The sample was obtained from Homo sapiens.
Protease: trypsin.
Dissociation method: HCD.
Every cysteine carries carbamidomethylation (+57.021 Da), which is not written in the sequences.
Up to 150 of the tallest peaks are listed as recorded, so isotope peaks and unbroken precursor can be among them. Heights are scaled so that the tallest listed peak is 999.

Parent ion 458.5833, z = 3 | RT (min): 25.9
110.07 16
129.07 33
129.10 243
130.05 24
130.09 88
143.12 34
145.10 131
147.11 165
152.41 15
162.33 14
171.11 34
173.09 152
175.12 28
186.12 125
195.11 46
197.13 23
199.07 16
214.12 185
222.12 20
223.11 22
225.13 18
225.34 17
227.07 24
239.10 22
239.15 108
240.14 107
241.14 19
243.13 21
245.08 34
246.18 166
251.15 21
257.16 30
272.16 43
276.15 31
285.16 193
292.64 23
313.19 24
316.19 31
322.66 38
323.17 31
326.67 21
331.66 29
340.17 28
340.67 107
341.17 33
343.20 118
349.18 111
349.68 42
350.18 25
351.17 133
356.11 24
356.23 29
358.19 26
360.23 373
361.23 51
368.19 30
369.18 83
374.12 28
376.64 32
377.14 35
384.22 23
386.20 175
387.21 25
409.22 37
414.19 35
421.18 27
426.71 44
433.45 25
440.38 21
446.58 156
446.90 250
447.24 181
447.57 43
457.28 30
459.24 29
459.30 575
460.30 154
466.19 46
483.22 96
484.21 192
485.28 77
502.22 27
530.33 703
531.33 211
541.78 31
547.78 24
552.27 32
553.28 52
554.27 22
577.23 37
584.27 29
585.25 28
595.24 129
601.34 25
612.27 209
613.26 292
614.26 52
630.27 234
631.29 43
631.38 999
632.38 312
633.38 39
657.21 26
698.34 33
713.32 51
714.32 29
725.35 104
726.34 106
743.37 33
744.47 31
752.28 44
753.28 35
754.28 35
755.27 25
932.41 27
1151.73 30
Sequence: QKEDELTAVNVK (0.99)
PTMs: none
Chemical formula: C58H100N16O22
Calculated mass: 1372.7198 Da
Share of listed intensity explained: 64%
Bond coverage: 8 of 11
Organism: Homo sapiens
Observed mass: 1372.728 Da
What each peak is:
147.11  y1
246.18  y2
360.23  y3
530.33  y5
631.38  y6
316.19  y6^2
744.47  y7
257.16  b2
386.20  b3
630.27  b5
743.37  b6
129.10  y1-H2O
130.09  y1-NH3
343.20  y3-NH3
239.15  b2-H2O
240.14  b2-NH3
368.19  b3-H2O
369.18  b3-NH3
483.22  b4-H2O
484.21  b4-NH3
612.27  b5-H2O
613.26  b5-NH3
725.35  b6-H2O
726.34  b6-NH3
414.19  b7-NH3^2
143.12  internal AV-CO
145.10  internal TA-CO
171.11  internal AV
173.09  internal TA
186.12  internal VN-CO
214.12  internal VN
225.13  internal EL-H2O
227.07  internal ED-H2O
243.13  internal EL
245.08  internal ED
272.16  internal TAV
285.16  internal AVN
313.19  internal VNV
374.12  internal EDE
384.22  internal AVNV
241.14  b2-NH3 13C
361.23  y3 13C
531.33  y5 13C
614.26  b5-NH3 13C
632.38  y6 13C
633.38  y6 13C2